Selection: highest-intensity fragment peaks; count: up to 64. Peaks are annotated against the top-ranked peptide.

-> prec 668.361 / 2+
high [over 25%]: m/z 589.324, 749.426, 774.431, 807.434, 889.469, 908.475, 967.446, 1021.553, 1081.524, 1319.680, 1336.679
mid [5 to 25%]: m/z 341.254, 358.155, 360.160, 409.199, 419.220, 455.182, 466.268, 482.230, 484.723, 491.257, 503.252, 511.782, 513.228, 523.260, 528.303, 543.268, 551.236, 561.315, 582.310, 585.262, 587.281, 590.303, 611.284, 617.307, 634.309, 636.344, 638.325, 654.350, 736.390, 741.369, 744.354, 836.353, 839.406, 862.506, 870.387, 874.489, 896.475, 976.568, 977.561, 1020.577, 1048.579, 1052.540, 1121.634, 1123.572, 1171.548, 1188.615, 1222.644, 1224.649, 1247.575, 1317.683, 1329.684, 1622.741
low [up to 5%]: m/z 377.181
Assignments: 419.220 = y5; 589.324 = y7; 736.390 = y8; 807.434 = y9; 908.475 = y10; 1021.553 = y11
What it could be: {"LGGSITAFVAGSGAK": "99%"}
Elemental formula: C59H98N16O19
Monoisotopic mass: 1334.7194 Da
Matched intensity: 22%
Bond coverage: 6 of 14
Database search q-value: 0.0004
Species: Periconia digitata
Stretches of unproven order: L1-S4, V9-A10, G11-K15

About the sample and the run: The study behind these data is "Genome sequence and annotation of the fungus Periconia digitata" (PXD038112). Organism: Periconia digitata. Peptides were produced with trypsin as the protease. Tandem mass spectra were obtained on timsTOF Pro.